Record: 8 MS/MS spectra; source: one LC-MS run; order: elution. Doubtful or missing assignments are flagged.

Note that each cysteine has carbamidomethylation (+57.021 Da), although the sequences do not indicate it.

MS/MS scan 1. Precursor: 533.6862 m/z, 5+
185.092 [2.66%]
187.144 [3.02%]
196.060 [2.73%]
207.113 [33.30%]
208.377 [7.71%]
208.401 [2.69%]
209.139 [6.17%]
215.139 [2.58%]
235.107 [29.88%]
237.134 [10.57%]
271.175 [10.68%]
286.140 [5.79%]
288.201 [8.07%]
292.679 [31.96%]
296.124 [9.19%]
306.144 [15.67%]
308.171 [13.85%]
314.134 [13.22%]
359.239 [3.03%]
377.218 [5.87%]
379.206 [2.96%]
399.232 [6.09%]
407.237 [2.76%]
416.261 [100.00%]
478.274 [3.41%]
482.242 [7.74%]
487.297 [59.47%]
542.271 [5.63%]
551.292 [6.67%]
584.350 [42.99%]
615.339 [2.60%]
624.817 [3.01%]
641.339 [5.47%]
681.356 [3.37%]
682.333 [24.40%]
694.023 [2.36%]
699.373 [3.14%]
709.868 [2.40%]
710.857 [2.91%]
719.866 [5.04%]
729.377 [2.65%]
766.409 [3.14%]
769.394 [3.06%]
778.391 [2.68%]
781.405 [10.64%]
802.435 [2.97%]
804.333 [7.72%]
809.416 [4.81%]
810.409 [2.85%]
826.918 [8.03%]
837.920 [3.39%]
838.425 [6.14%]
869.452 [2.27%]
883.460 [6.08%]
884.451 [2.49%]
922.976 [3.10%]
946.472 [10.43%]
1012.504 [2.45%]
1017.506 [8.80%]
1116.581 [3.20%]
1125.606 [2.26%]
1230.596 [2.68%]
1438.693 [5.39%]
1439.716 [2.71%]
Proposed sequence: YAAVHVHANVAHRPELPTDPAGALR selected as M+2 [0.99]
Modifications: none
Monoisotopic mass: 2661.3888 Da
Species: Felis catus
Peak annotations:
185.092 [2.66%] (?)
187.144 [3.02%] (?)
196.060 [2.73%] (?)
207.113 [33.30%] (a2+)
208.377 [7.71%] (?)
208.401 [2.69%] (?)
209.139 [6.17%] (int VH-CO)
215.139 [2.58%] (?)
235.107 [29.88%] (b2+)
237.134 [10.57%] (int VH)
271.175 [10.68%] (y2-NH3+)
286.140 [5.79%] (?)
288.201 [8.07%] (y2+)
292.679 [31.96%] (y6++)
296.124 [9.19%] (int PTD-H2O)
306.144 [15.67%] (b3+)
308.171 [13.85%] (int AVH)
314.134 [13.22%] (int PTD)
359.239 [3.03%] (y3+)
377.218 [5.87%] (?)
379.206 [2.96%] (int AAVH)
399.232 [6.09%] (y4-NH3+)
407.237 [2.76%] (int AVHV)
416.261 [100.00%] (y4+)
478.274 [3.41%] (?)
482.242 [7.74%] (b9++)
487.297 [59.47%] (y5+)
542.271 [5.63%] (b5+)
551.292 [6.67%] (?)
584.350 [42.99%] (y6+)
615.339 [2.60%] (?)
624.817 [3.01%] (?)
641.339 [5.47%] (b6+)
681.356 [3.37%] (?)
682.333 [24.40%] (?)
694.023 [2.36%] (?)
699.373 [3.14%] (y7+)
709.868 [2.40%] (?)
710.857 [2.91%] (?)
719.866 [5.04%] (?)
729.377 [2.65%] (?)
766.409 [3.14%] (?)
769.394 [3.06%] (?)
778.391 [2.68%] (b7+)
781.405 [10.64%] (?)
802.435 [2.97%] (?)
804.333 [7.72%] (?)
809.416 [4.81%] (?)
810.409 [2.85%] (?)
826.918 [8.03%] (b15++)
837.920 [3.39%] (?)
838.425 [6.14%] (?)
869.452 [2.27%] (?)
883.460 [6.08%] (b16++)
884.451 [2.49%] (?)
922.976 [3.10%] (b17-H2O++)
946.472 [10.43%] (?)
1012.504 [2.45%] (?)
1017.506 [8.80%] (?)
1116.581 [3.20%] (?)
1125.606 [2.26%] (?)
1230.596 [2.68%] (?)
1438.693 [5.39%] (?)
1439.716 [2.71%] (?)

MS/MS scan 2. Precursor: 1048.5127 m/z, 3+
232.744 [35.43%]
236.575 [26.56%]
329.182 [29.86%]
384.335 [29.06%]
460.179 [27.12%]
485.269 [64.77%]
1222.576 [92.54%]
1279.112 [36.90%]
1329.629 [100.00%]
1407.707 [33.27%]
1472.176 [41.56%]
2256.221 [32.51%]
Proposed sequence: KAEGVTLTNATGVVESTSQAGDRGSVSSYDR selected as M+1 [0.60]
Peak annotations:
232.744 [35.43%] (?)
236.575 [26.56%] (?)
329.182 [29.86%] (b3+)
384.335 [29.06%] (?)
460.179 [27.12%] (?)
485.269 [64.77%] (b5+)
1222.576 [92.54%] (y24++)
1279.112 [36.90%] (y25++)
1329.629 [100.00%] (y26++)
1407.707 [33.27%] (y28++)
1472.176 [41.56%] (y29++)
2256.221 [32.51%] (?)

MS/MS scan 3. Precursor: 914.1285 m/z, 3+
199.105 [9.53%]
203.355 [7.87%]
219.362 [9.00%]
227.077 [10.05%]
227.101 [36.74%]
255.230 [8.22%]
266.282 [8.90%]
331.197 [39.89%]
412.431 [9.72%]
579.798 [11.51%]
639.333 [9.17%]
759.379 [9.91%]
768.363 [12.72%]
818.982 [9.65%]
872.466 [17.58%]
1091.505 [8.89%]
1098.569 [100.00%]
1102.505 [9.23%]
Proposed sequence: DTSPPAAEKAETGLSSVPEIAEVEPSK selected as M+1 [0.60]
Peak annotations:
199.105 [9.53%] (?)
203.355 [7.87%] (?)
219.362 [9.00%] (?)
227.077 [10.05%] (?)
227.101 [36.74%] (int PE)
255.230 [8.22%] (?)
266.282 [8.90%] (?)
331.197 [39.89%] (y3+)
412.431 [9.72%] (?)
579.798 [11.51%] (?)
639.333 [9.17%] (int PEIAEV)
759.379 [9.91%] (y7+)
768.363 [12.72%] (?)
818.982 [9.65%] (?)
872.466 [17.58%] (y8+)
1091.505 [8.89%] (?)
1098.569 [100.00%] (y10+)
1102.505 [9.23%] (?)

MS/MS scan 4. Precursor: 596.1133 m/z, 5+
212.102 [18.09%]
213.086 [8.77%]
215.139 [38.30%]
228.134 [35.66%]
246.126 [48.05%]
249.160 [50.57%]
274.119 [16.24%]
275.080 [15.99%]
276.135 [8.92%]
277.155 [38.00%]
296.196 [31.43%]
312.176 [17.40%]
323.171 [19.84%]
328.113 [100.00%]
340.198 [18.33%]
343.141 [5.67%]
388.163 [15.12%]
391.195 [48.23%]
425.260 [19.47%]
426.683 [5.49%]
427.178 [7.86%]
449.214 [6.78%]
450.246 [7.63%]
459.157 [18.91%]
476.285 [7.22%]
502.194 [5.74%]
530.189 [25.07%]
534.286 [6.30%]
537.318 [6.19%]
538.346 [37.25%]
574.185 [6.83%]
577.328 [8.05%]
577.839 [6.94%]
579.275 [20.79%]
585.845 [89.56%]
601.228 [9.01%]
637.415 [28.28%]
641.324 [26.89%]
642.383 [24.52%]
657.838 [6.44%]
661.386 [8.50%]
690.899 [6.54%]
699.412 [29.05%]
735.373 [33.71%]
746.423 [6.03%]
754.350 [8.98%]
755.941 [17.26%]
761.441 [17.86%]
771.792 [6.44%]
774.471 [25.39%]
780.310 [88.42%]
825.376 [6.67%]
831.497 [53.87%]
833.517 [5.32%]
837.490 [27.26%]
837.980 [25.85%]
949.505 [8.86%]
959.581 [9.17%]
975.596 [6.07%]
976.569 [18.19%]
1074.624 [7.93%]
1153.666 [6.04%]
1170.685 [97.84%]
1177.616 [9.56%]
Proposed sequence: LTVPDDMAANCIYLNIPNKGHVLLHR selected as M+2 [0.80]; else LTVPDDMAAN[+0.9840]CIYLNIPNKGHVLLHR selected as M+1 [0.20]
The extra dalton could be deamidation or an isotope peak.
Species: Felis catus
Peak annotations, taking the likeliest candidate:
212.102 [18.09%] (int PN)
213.086 [8.77%] (int PD)
215.139 [38.30%] (b2+)
228.134 [35.66%] (int LN)
246.126 [48.05%] (?)
249.160 [50.57%] (int IY-CO)
274.119 [16.24%] (?)
275.080 [15.99%] (int NC)
276.135 [8.92%] (?)
277.155 [38.00%] (int IY)
296.196 [31.43%] (b3-H2O+)
312.176 [17.40%] (y2+)
323.171 [19.84%] (?)
328.113 [100.00%] (int PDD)
340.198 [18.33%] (int PNK)
343.141 [5.67%] (?)
388.163 [15.12%] (int NCI)
391.195 [48.23%] (int YLN)
425.260 [19.47%] (y3+)
426.683 [5.49%] (?)
427.178 [7.86%] (int VPDD)
449.214 [6.78%] (?)
450.246 [7.63%] (?)
459.157 [18.91%] (int PDDM)
476.285 [7.22%] (?)
502.194 [5.74%] (?)
530.189 [25.07%] (int PDDMA)
534.286 [6.30%] (?)
537.318 [6.19%] (y9++)
538.346 [37.25%] (y4+)
574.185 [6.83%] (?)
577.328 [8.05%] (y10-NH3++)
577.839 [6.94%] (?)
579.275 [20.79%] (?)
585.845 [89.56%] (y10++)
601.228 [9.01%] (int PDDMAA)
637.415 [28.28%] (y5+)
641.324 [26.89%] (b6+)
642.383 [24.52%] (y11++)
657.838 [6.44%] (?)
661.386 [8.50%] (?)
690.899 [6.54%] (y12-NH3++)
699.412 [29.05%] (y12++)
735.373 [33.71%] (?)
746.423 [6.03%] (?)
754.350 [8.98%] (b7-H2O+)
755.941 [17.26%] (y13++)
761.441 [17.86%] (?)
771.792 [6.44%] (?)
774.471 [25.39%] (y6+)
780.310 [88.42%] (?)
825.376 [6.67%] (b8-H2O+)
831.497 [53.87%] (y7+)
833.517 [5.32%] (?)
837.490 [27.26%] (y14++)
837.980 [25.85%] (?)
949.505 [8.86%] (?)
959.581 [9.17%] (y8+)
975.596 [6.07%] (?)
976.569 [18.19%] (?)
1074.624 [7.93%] (?)
1153.666 [6.04%] (y10-NH3+)
1170.685 [97.84%] (y10+)
1177.616 [9.56%] (?)

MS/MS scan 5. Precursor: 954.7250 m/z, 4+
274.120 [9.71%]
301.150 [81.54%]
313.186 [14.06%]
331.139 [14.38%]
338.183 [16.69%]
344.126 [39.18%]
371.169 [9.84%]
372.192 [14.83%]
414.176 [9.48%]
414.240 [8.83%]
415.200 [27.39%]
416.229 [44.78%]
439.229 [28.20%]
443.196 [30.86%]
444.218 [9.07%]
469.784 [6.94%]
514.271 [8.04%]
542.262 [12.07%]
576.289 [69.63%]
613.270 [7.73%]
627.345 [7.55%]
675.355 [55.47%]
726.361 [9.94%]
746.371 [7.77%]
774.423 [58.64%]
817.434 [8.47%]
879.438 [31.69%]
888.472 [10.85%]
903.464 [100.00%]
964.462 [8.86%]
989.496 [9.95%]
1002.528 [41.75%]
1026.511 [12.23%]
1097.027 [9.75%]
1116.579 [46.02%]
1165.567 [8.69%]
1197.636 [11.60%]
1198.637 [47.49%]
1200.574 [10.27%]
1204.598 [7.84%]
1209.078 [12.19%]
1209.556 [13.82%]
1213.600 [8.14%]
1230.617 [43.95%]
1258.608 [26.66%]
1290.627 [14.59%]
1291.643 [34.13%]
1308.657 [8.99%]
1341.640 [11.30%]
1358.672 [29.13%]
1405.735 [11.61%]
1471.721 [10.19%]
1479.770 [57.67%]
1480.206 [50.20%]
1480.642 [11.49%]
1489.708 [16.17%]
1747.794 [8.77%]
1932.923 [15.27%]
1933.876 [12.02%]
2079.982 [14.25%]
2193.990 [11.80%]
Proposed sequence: ISGWTQALPDMVVSHLFGKEEMQNNVEVVHTYR selected as M+1 [0.98]
Modifications: none
Monoisotopic mass: 3813.8607 Da
Species: Felis catus
Peak annotations:
274.120 [9.71%] (?)
301.150 [81.54%] (int TQA)
313.186 [14.06%] (int QAL)
331.139 [14.38%] (int SGW)
338.183 [16.69%] (y2+)
344.126 [39.18%] (int PDM)
371.169 [9.84%] (?)
372.192 [14.83%] (?)
414.176 [9.48%] (?)
414.240 [8.83%] (?)
415.200 [27.39%] (?)
416.229 [44.78%] (a4+)
439.229 [28.20%] (y3+)
443.196 [30.86%] (int PDMV)
444.218 [9.07%] (b4+)
469.784 [6.94%] (?)
514.271 [8.04%] (?)
542.262 [12.07%] (int PDMVV)
576.289 [69.63%] (y4+)
613.270 [7.73%] (?)
627.345 [7.55%] (?)
675.355 [55.47%] (y5+)
726.361 [9.94%] (b7-H2O+)
746.371 [7.77%] (?)
774.423 [58.64%] (y6+)
817.434 [8.47%] (?)
879.438 [31.69%] (?)
888.472 [10.85%] (?)
903.464 [100.00%] (y7+)
964.462 [8.86%] (?)
989.496 [9.95%] (?)
1002.528 [41.75%] (y8+)
1026.511 [12.23%] (?)
1097.027 [9.75%] (y18++)
1116.579 [46.02%] (y9+)
1165.567 [8.69%] (y19++)
1197.636 [11.60%] (?)
1198.637 [47.49%] (?)
1200.574 [10.27%] (b11+)
1204.598 [7.84%] (?)
1209.078 [12.19%] (y20++)
1209.556 [13.82%] (?)
1213.600 [8.14%] (y10-NH3+)
1230.617 [43.95%] (y10+)
1258.608 [26.66%] (y21++)
1290.627 [14.59%] (?)
1291.643 [34.13%] (?)
1308.657 [8.99%] (?)
1341.640 [11.30%] (y11-NH3+)
1358.672 [29.13%] (y11+)
1405.735 [11.61%] (?)
1471.721 [10.19%] (y12-H2O+)
1479.770 [57.67%] (?)
1480.206 [50.20%] (?)
1480.642 [11.49%] (?)
1489.708 [16.17%] (y12+)
1747.794 [8.77%] (y14+)
1932.923 [15.27%] (y16+)
1933.876 [12.02%] (?)
2079.982 [14.25%] (y17+)
2193.990 [11.80%] (?)

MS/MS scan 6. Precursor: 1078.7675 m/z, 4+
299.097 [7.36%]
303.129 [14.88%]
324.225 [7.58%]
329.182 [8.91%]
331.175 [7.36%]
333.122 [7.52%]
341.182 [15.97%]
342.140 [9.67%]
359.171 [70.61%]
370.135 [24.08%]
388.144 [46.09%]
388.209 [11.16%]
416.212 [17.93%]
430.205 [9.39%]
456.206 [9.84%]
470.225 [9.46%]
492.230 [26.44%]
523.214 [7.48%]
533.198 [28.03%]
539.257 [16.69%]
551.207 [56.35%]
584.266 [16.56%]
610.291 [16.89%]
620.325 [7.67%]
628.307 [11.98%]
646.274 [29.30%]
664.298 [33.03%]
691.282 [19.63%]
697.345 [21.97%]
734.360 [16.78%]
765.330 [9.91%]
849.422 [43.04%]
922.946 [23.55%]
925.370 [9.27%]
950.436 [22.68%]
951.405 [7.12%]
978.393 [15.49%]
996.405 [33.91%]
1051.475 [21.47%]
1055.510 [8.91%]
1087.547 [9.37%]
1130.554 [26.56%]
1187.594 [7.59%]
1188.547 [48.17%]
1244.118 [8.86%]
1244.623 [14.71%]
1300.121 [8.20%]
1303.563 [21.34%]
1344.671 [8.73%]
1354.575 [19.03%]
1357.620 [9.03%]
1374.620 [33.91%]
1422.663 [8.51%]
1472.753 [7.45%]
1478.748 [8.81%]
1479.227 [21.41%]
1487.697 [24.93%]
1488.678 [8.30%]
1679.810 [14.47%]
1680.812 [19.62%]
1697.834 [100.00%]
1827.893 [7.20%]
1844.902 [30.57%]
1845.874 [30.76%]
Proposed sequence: DGSGAYITCAPFNPTAAENLSTNIFPLLADHTSENKTDEK selected as M+2 [0.45]; else DGSGAYITCAPFNPTAAEN[+0.9840]LSTNIFPLLADHTSENKTDEK selected as M+1 [0.30]; else DGSGAYITCAPFNPTAAENLSTN[+0.9840]IFPLLADHTSENKTDEK selected as M+1 [0.20]
The extra dalton could be deamidation or an isotope peak.
Species: Felis catus
Peak annotations, taking the likeliest candidate:
299.097 [7.36%] (b4-H2O+)
303.129 [14.88%] (int STN)
324.225 [7.58%] (int PLL)
329.182 [8.91%] (int TNI)
331.175 [7.36%] (?)
333.122 [7.52%] (int TCA)
341.182 [15.97%] (int PTAA)
342.140 [9.67%] (?)
359.171 [70.61%] (y6-NH3++)
370.135 [24.08%] (b5-H2O+)
388.144 [46.09%] (b5+)
388.209 [11.16%] (?)
416.212 [17.93%] (int NLST)
430.205 [9.39%] (int APFN)
456.206 [9.84%] (?)
470.225 [9.46%] (int PTAAE)
492.230 [26.44%] (y4+)
523.214 [7.48%] (a6+)
533.198 [28.03%] (b6-H2O+)
539.257 [16.69%] (?)
551.207 [56.35%] (b6+)
584.266 [16.56%] (int PTAAEN)
610.291 [16.89%] (?)
620.325 [7.67%] (y5+)
628.307 [11.98%] (int PFNPTA)
646.274 [29.30%] (b7-H2O+)
664.298 [33.03%] (b7+)
691.282 [19.63%] (?)
697.345 [21.97%] (?)
734.360 [16.78%] (y6+)
765.330 [9.91%] (b8+)
849.422 [43.04%] (y15++)
922.946 [23.55%] (y16++)
925.370 [9.27%] (b9+)
950.436 [22.68%] (y8+)
951.405 [7.12%] (?)
978.393 [15.49%] (b10-H2O+)
996.405 [33.91%] (b10+)
1051.475 [21.47%] (y9+)
1055.510 [8.91%] (?)
1087.547 [9.37%] (?)
1130.554 [26.56%] (y20++)
1187.594 [7.59%] (?)
1188.547 [48.17%] (y10+)
1244.118 [8.86%] (y22++)
1244.623 [14.71%] (y22++ isotope)
1300.121 [8.20%] (y23-NH3++)
1303.563 [21.34%] (y11+)
1344.671 [8.73%] (?)
1354.575 [19.03%] (b13+)
1357.620 [9.03%] (?)
1374.620 [33.91%] (y12+)
1422.663 [8.51%] (?)
1472.753 [7.45%] (?)
1478.748 [8.81%] (y27++)
1479.227 [21.41%] (?)
1487.697 [24.93%] (y13+)
1488.678 [8.30%] (?)
1679.810 [14.47%] (y15-H2O+)
1680.812 [19.62%] (b32++)
1697.834 [100.00%] (y15+)
1827.893 [7.20%] (y16-NH3+)
1844.902 [30.57%] (y16+)
1845.874 [30.76%] (b35++)

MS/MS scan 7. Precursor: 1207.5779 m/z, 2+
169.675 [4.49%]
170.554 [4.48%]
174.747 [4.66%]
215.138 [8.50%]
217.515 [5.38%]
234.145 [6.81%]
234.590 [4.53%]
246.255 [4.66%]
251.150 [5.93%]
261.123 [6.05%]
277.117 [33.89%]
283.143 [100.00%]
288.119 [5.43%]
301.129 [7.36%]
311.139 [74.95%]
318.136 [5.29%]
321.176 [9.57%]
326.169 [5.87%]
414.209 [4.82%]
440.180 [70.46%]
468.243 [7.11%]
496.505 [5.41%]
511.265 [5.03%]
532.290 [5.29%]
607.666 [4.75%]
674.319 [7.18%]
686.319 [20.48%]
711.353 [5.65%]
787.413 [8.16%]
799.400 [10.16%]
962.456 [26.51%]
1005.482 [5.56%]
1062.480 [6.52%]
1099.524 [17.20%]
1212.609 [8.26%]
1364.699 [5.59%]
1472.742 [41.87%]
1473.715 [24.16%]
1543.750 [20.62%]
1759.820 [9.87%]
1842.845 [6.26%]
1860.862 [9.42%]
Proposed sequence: YFEITSEAPYLHYLSMFSSK selected as M+1 [0.99]
Modifications: none
Monoisotopic mass: 2412.1348 Da
Species: Felis catus
Peak annotations:
169.675 [4.49%] (?)
170.554 [4.48%] (?)
174.747 [4.66%] (?)
215.138 [8.50%] (int IT)
217.515 [5.38%] (?)
234.145 [6.81%] (y2+)
234.590 [4.53%] (?)
246.255 [4.66%] (?)
251.150 [5.93%] (int LH)
261.123 [6.05%] (int PY)
277.117 [33.89%] (int FE)
283.143 [100.00%] (a2+)
288.119 [5.43%] (int SEA)
301.129 [7.36%] (int HY)
311.139 [74.95%] (b2+)
318.136 [5.29%] (?)
321.176 [9.57%] (y3+)
326.169 [5.87%] (?)
414.209 [4.82%] (?)
440.180 [70.46%] (b3+)
468.243 [7.11%] (y4+)
496.505 [5.41%] (?)
511.265 [5.03%] (int PYLH)
532.290 [5.29%] (?)
607.666 [4.75%] (?)
674.319 [7.18%] (?)
686.319 [20.48%] (y6+)
711.353 [5.65%] (?)
787.413 [8.16%] (int PYLHYL)
799.400 [10.16%] (y7+)
962.456 [26.51%] (y8+)
1005.482 [5.56%] (?)
1062.480 [6.52%] (?)
1099.524 [17.20%] (y9+)
1212.609 [8.26%] (y10+)
1364.699 [5.59%] (?)
1472.742 [41.87%] (y12+)
1473.715 [24.16%] (?)
1543.750 [20.62%] (y13+)
1759.820 [9.87%] (y15+)
1842.845 [6.26%] (y16-H2O+)
1860.862 [9.42%] (y16+)

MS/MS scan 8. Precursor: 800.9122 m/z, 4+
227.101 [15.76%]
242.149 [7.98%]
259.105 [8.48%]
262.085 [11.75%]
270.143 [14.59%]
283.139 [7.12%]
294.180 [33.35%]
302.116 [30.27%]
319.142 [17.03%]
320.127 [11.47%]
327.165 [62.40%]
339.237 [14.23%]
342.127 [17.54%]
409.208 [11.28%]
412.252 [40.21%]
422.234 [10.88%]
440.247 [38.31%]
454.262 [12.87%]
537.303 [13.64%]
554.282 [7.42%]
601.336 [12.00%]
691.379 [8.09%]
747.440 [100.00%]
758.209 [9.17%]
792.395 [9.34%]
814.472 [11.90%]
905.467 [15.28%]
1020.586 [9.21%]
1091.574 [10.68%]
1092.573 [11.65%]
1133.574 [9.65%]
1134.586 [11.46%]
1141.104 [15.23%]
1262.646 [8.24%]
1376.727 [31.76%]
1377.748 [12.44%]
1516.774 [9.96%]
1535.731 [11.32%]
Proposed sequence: SMTCPATGIPEDVLTHIGEVASSVPLKDFK selected as M+1 [0.90]
Modifications: only the fixed ones
Monoisotopic mass: 3198.5941 Da
Species: Felis catus
Peak annotations:
227.101 [15.76%] (?)
242.149 [7.98%] (?)
259.105 [8.48%] (?)
262.085 [11.75%] (?)
270.143 [14.59%] (int PAT)
283.139 [7.12%] (?)
294.180 [33.35%] (y2+)
302.116 [30.27%] (b3-H2O+)
319.142 [17.03%] (?)
320.127 [11.47%] (b3+)
327.165 [62.40%] (int PATG)
339.237 [14.23%] (int PLK)
342.127 [17.54%] (int PED)
409.208 [11.28%] (y3+)
412.252 [40.21%] (?)
422.234 [10.88%] (?)
440.247 [38.31%] (int PATGI)
454.262 [12.87%] (int PLKD)
537.303 [13.64%] (y4+)
554.282 [7.42%] (int PEDVL)
601.336 [12.00%] (int PLKDF)
691.379 [8.09%] (?)
747.440 [100.00%] (y6+)
758.209 [9.17%] (?)
792.395 [9.34%] (?)
814.472 [11.90%] (?)
905.467 [15.28%] (?)
1020.586 [9.21%] (?)
1091.574 [10.68%] (?)
1092.573 [11.65%] (y20++)
1133.574 [9.65%] (?)
1134.586 [11.46%] (?)
1141.104 [15.23%] (y21++)
1262.646 [8.24%] (?)
1376.727 [31.76%] (y13+)
1377.748 [12.44%] (?)
1516.774 [9.96%] (?)
1535.731 [11.32%] (?)

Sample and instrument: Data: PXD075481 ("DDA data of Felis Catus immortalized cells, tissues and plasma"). Material from Felis catus was analysed. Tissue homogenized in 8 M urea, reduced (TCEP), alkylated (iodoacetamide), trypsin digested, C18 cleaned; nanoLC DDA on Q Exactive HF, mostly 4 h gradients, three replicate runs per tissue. Recorded for this sample: material: brain tissue; health: healthy. Peptides were produced with trypsin as the protease. Spectra from Q Exactive HF, fragmentation method HCD.